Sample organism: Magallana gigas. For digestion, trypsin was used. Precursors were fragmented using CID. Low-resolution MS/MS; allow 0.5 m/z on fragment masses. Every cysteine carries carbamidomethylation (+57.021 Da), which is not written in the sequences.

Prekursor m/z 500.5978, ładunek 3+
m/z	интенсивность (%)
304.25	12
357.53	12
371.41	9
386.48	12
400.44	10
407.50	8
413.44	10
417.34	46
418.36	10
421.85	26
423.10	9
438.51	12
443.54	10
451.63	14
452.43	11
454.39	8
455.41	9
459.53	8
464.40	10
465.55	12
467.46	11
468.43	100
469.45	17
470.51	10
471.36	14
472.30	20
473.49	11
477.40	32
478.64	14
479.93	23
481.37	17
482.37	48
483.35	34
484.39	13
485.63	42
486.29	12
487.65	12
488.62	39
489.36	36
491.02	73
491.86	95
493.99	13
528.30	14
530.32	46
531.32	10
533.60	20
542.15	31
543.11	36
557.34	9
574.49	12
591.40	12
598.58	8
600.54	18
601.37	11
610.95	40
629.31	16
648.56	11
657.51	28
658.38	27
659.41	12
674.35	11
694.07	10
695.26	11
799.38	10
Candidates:
1. KVEQDNQQLLER	0.99
PTMs: none; Precursor error: -1.6 ppm; Matched intensity: 15%; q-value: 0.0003; Neutral mass: 1498.772 Da
Marked peaks: 304.25 (y2), 417.34 (y3), 418.36 (y3 13C), 421.85 (b7(2+)), 485.63 (b8(2+) or b4), 530.32 (y4), 531.32 (y4 13C), 598.58 (b10(2+))